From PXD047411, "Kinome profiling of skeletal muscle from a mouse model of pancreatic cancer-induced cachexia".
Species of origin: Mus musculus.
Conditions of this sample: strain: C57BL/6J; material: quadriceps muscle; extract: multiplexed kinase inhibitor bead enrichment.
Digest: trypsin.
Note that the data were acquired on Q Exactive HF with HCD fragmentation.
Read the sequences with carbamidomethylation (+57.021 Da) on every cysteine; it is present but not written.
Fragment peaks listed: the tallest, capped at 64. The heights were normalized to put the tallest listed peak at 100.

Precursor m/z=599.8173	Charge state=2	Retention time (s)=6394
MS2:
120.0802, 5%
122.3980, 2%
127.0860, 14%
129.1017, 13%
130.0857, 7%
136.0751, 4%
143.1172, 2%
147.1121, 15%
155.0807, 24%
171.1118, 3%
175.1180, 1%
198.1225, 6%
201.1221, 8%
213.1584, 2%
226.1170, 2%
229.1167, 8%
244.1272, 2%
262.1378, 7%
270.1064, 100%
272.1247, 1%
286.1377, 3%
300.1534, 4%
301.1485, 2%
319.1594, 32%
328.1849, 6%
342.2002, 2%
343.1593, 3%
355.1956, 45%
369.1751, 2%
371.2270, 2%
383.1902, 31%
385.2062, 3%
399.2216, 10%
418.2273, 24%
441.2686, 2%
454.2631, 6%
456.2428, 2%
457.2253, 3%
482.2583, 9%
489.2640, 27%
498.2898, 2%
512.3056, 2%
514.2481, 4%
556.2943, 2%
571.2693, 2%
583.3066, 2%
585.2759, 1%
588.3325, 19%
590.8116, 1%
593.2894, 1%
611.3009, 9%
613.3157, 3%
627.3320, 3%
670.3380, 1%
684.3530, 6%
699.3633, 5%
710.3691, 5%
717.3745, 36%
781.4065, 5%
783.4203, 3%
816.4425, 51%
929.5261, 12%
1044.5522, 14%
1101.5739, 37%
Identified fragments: 127.0860 [a2]; 129.1017 [y1-H2O]; 130.0857 [y1-NH3]; 143.1172 [VA-CO internal]; 147.1121 [y1]; 155.0807 [b2]; 171.1118 [VA internal]; 201.1221 [DI-CO internal]; 213.1584 [IV internal]; 229.1167 [DI internal]; 244.1272 [y2-H2O]; 262.1378 [y2]; 270.1064 [b3]; 272.1247 [VGD internal]; 286.1377 [GDI internal]; 300.1534 [EVA internal]; 301.1485 [y3-H2O]; 319.1594 [y3]; 328.1849 [DIV internal]; 342.2002 [IVE internal]; 343.1593 [AVGD internal]; 355.1956 [a4]; 383.1902 [b4]; 385.2062 [GDIV internal]; 399.2216 [VEVA internal]; 418.2273 [y4]; 441.2686 [IVEV internal]; 454.2631 [a5]; 457.2253 [DIVE internal]; 482.2583 [b5]; 489.2640 [y5]; 583.3066 [a6]; 588.3325 [y6]; 590.8116 [prec-H2O^2]; 593.2894 [b6-H2O]; 611.3009 [b6]; 699.3633 [y7-H2O]; 710.3691 [b7]; 717.3745 [y7]; 781.4065 [b8]; 816.4425 [y8]; 929.5261 [y9]; 1044.5522 [y10]; 1101.5739 [y11]
Peptide: PGDIVEVAVGDK (99%)
PTMs: none
Formula: C52H87N13O19
Error: -3.4 ppm
Explained intensity: 92%
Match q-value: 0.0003
Precursor neutral mass: 1197.620 Da
Cleavage: one end was not made by the enzyme
Order taken from the database: none